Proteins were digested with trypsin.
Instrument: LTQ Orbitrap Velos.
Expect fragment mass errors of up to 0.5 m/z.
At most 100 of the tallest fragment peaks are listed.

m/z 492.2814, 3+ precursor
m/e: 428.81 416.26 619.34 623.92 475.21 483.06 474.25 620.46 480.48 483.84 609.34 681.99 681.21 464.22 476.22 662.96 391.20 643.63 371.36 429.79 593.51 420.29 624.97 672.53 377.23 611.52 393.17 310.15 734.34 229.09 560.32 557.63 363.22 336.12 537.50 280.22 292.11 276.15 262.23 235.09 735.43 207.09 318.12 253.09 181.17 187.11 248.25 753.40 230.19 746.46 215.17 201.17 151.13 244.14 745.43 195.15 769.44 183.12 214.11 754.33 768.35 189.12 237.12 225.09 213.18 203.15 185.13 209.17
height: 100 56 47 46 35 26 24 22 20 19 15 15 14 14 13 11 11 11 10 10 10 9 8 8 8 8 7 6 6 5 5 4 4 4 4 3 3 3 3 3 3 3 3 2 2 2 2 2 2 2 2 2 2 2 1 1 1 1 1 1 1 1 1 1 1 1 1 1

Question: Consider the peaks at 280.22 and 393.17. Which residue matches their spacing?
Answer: For a gap of 112.95, the match is leucine or isoleucine (L/I), with residue mass 113.08.

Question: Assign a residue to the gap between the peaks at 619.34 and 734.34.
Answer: The observed gap, 115.00, agrees with the residue mass of aspartate (D), 115.03.

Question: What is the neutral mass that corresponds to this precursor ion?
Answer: M = (m/z − 1.00728) × 3 = 1473.822 Da.

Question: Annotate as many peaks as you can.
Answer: 229.09: b2 | 262.23: y2-H2O | 280.22: y2 | 310.15: b5^2+ | 371.36: y6^2+ | 393.17: y3 | 416.26: y10^3+ | 428.81: y7^2+ | 609.34: y5 | 619.34: b5 | 620.46: b5 13C | 623.92: y10^2+ | 662.96: b11^2+ | 672.53: y11-H2O^2+ | 681.21: y11^2+ | 734.34: b6 | 735.43: b6 13C

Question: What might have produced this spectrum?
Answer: LDLR[Label:13C(6)]DDK[Label:2H(4)]DTIEK[Label:2H(4)] (98%)

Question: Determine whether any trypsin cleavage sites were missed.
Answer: Zero.